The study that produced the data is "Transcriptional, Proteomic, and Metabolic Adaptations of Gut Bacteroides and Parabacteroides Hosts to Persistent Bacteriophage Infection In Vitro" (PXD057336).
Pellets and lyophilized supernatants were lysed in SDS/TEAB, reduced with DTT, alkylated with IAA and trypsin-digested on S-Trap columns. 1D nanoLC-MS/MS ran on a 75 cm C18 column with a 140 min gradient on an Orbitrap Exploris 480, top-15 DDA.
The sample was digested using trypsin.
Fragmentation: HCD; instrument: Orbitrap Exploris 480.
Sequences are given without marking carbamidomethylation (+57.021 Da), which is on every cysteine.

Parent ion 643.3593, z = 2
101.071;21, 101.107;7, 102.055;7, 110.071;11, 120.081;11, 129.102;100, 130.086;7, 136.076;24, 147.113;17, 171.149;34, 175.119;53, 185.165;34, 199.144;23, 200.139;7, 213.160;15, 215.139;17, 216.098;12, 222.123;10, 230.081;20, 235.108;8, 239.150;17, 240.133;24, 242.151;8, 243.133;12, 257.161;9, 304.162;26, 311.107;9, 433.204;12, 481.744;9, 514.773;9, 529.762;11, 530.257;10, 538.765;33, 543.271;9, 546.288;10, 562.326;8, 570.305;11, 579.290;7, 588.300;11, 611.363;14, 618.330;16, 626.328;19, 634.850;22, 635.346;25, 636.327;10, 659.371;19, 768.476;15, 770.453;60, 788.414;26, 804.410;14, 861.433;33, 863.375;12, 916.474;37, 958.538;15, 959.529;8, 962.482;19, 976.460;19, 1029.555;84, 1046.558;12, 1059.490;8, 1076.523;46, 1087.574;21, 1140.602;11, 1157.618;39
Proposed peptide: KQLQELIEER (secure, 99%)
PTMs: none; Chemical formula: C55H96N16O19; Calculated mass: 1284.7038 Da; Mass error: +0.2 ppm; Share of listed intensity explained: 35%; Cleavages seen: 9 of 9; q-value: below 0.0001; Source protein: V-type ATP synthase alpha chain (atpA, A0A414L3Q8); Residues: 573-582; Taxon: Bacteroides intestinalis; Observed mass: 1284.704 Da; Residues the ladder does not order: none
Interpreted peaks: imm. Q 101.071, a1 101.107, imm. E 102.055, y1 175.119, b2-H2O 239.150, b2-NH3 240.133, b2 257.161, y2 304.162, y3 433.204, y4 546.288, y9-H2O++ 570.305, precursor-NH3++ 634.850, precursor-NH3++ M+1 635.346, y5 659.371, y6 788.414, y7 916.474, y8 1029.555, y9 1157.618